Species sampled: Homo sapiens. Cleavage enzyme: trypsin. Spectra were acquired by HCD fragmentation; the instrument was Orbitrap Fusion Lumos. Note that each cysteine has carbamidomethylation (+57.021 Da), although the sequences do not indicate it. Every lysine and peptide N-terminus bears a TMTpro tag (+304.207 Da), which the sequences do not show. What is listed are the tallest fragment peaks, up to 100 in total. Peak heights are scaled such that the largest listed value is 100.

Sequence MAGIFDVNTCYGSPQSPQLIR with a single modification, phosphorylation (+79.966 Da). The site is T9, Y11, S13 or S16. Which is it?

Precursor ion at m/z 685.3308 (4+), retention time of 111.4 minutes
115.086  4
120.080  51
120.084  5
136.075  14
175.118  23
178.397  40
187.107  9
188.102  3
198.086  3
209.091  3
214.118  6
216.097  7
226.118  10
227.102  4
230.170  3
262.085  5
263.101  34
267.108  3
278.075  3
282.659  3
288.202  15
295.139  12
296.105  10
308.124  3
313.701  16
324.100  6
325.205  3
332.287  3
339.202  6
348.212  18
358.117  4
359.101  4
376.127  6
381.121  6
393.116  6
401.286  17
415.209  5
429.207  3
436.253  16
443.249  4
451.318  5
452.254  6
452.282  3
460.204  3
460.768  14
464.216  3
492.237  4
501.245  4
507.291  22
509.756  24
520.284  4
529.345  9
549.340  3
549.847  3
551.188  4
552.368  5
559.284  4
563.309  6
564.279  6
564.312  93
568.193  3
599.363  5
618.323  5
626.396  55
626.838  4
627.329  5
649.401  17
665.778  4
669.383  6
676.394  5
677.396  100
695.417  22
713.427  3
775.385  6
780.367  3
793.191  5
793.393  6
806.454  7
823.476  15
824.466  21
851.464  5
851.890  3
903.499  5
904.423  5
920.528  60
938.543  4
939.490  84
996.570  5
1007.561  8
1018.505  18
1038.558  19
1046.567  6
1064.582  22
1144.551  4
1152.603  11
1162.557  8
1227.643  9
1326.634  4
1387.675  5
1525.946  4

The signal assigned to y8++ at 509.756, y6 at 793.393 and y8 at 1018.505 is compatible with S16 and not with S13. Take y8++ at 509.756, y8 at 1018.505 and y10 at 1162.557: this evidence fits S16 and not Y11. The ions y8++ at 509.756, y8 at 1018.505 and y10 at 1162.557 fit S16 and not T9. The modified residue is S16: MAGIFDVNTCYGSPQS[Phospho]PQLIR.

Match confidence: 99%
Fragment annotation: 120.080 [immonium F], 136.075 [immonium Y], 175.118 [y1], 188.102 [int NT-CO], 198.086 [int NT-H2O], 214.118 [int VN], 216.097 [int NT], 226.118 [int PQ], 262.085 [int TC], 263.101 [int FD], 288.202 [y2], 296.105 [int CY-CO], 308.124 [int YGS], 313.701 [y5++], 324.100 [int CY], 339.202 [int PQL], 348.212 [y6-H3PO4++], 358.117 [int NTC-H2O], 376.127 [int NTC], 381.121 [int CYG], 393.116 [int PQS[Phospho]], 401.286 [y3], 436.253 [b1], 452.282 [int PQLI], 460.768 [y8-H3PO4++], 501.245 [y8-NH3++], 507.291 [b2], 509.756 [y8++], 529.345 [y4], 564.312 [b3], 626.396 [y5], 649.401 [a4], 677.396 [b4], 695.417 [y6-H3PO4], 775.385 [y6-H2O], 793.393 [y6], 806.454 [b5-H2O], 823.476 [y7-H3PO4], 824.466 [b5], 904.423 [y7-NH3], 920.528 [y8-H3PO4], 939.490 [b6], 1007.561 [y9-H3PO4], 1018.505 [y8], 1038.558 [b7], 1064.582 [y10-H3PO4], 1144.551 [y10-H2O], 1152.603 [b8], 1162.557 [y10], 1227.643 [y11-H3PO4], 1387.675 [y12-H3PO4]